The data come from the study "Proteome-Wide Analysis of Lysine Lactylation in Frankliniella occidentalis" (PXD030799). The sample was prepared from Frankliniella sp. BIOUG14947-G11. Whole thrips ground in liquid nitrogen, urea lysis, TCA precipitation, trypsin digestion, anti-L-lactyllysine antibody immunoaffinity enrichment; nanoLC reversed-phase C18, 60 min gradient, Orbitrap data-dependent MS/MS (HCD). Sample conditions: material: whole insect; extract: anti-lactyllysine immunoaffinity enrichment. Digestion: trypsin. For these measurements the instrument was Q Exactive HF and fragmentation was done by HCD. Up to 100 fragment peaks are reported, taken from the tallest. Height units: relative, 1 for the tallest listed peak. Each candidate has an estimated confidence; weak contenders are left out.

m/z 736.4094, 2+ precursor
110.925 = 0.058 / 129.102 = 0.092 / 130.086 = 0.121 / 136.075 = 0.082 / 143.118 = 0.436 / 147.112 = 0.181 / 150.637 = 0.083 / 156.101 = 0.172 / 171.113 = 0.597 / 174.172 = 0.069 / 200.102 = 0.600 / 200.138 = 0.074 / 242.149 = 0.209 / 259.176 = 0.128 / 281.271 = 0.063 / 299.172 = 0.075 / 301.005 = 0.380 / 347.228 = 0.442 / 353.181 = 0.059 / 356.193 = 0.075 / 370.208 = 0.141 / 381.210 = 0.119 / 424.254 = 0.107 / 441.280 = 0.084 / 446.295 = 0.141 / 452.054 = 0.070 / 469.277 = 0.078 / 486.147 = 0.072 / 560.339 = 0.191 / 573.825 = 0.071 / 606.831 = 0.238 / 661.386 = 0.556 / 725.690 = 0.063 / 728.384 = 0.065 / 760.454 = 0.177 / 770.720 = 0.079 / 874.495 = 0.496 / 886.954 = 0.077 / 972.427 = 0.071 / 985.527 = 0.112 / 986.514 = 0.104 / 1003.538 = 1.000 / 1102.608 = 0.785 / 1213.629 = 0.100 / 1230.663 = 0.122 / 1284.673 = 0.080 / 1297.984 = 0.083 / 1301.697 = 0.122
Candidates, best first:
* GIAQVENVTNVK[+72.0211]K [fairly high, 90%]
Modifications: lactylation on K12 | Formula: C63H110N18O22 | Error: +0.0 ppm | Share of listed intensity explained: 78% | Cleavages seen: 11 of 12
Peaks accounted for: {"y1": 147.112, "y2": 347.228, "y3": 446.295, "y4": 560.339, "y5": 661.386, "y6": 760.454, "y7": 874.495, "y8": 1003.538, "y9": 1102.608, "y10": 1230.663, "y11": 1301.697, "b2": 171.113, "b3": 242.149, "b4": 370.208, "b5": 469.277, "y1-H2O": 129.102, "y1-NH3": 130.086, "y8-H2O": 985.527, "y8-NH3": 986.514, "y10-NH3": 1213.629, "y10-H2O(2+)": 606.831, "y11-NH3": 1284.673, "b4-NH3": 353.181, "a2": 143.118, "a5": 441.280, "int(AQ)": 200.102, "int(AQV)": 299.172}